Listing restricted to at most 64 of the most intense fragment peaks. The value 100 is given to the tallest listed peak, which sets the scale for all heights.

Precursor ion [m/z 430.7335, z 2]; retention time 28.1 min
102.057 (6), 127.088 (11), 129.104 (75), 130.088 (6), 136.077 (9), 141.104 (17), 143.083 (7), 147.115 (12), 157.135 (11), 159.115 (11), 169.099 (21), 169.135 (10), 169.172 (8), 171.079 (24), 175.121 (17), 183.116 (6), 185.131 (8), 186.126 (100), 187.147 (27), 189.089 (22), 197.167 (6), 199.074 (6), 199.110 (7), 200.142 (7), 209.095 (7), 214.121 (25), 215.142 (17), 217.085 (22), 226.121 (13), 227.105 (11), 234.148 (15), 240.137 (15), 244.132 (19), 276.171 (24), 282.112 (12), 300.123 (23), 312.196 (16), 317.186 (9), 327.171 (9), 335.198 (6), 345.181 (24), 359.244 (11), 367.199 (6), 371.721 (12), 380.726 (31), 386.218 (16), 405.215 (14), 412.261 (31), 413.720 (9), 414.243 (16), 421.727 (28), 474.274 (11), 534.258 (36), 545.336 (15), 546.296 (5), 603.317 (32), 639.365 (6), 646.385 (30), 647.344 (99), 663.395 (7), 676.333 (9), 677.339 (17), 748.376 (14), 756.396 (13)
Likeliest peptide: NVIEETR
Match probability: 99%
Elemental formula: C35H61N11O14
Monoisotopic mass: 859.4399 Da
Explained intensity: 30%
Cleavages seen: 5 of 6
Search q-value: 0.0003
Neutral mass: 859.452 Da
Matched peaks:
- 186.126: a2
- 647.344: y5
- 534.258: y4
- 421.727: precursor-H2O^2
- 214.121: b2
- 276.171: y2
- 175.121: y1
- 405.215: y3
- 102.057: immonium E

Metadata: Sample conditions: material: bacterial cells; medium: meat simulation medium; time: exponential growth phase. The digest was prepared with trypsin. The instrument was Q Exactive HF-X, and the fragmentation method was HCD.